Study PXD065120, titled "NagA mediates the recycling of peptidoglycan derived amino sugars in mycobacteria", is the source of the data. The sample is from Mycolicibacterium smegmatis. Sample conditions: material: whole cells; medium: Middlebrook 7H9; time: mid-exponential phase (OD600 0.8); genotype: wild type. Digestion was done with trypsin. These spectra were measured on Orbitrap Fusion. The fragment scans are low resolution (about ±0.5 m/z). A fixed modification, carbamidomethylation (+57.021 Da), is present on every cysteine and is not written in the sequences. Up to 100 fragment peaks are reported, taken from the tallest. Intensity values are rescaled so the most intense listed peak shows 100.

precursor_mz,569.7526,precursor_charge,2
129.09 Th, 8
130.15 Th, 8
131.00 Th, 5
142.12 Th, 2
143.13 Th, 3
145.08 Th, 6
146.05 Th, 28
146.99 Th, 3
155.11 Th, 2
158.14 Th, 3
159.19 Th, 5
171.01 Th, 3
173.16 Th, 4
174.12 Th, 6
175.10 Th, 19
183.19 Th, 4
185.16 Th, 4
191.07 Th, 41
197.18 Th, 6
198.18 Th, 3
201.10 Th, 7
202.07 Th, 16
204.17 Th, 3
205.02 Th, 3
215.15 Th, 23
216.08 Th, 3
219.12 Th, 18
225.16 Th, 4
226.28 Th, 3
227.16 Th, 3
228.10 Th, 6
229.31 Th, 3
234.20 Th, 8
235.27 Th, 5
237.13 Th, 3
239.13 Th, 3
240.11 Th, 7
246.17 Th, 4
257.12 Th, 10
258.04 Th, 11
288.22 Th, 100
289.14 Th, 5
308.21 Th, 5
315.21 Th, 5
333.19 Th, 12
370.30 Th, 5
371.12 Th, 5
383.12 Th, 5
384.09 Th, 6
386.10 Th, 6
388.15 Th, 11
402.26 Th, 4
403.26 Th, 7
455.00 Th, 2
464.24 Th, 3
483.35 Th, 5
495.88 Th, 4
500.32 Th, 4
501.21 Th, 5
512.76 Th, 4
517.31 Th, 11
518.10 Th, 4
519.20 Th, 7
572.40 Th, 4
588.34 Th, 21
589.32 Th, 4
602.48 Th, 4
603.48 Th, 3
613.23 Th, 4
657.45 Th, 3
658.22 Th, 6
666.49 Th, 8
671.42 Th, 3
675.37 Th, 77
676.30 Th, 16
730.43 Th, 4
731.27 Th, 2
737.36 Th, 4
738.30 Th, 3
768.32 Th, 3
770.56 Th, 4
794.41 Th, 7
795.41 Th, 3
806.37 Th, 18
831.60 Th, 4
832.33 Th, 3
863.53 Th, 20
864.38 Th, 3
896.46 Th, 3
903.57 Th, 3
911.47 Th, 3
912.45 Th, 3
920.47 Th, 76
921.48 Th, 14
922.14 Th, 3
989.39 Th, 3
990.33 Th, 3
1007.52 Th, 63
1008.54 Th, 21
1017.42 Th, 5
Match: MSGGMSANDLR
Confidence in the match: confident
Mods: none | Species: Mycolicibacterium smegmatis | Residues the ladder does not order: none
Fragment matches: 288.22 [y2], 675.37 [y6], 920.47 [y9], 1007.52 [y10], 191.07 [a2], 588.34 [y5], 1008.54 [y10 M+1], 863.53 [y8], 175.10 [y1], 806.37 [y7], 219.12 [b2], 202.07 [b2-NH3], 676.30 [y6 M+1], 921.48 [y9 M+1], 333.19 [b4], 258.04 [b3-H2O], 517.31 [y4], 201.10 [b2-H2O], 403.26 [y3], 315.21 [b4-H2O], 500.32 [y4-NH3], 589.32 [y5 M+1], 464.24 [b5], 158.14 [y1-NH3], 657.45 [y6-H2O], 864.38 [y8 M+1]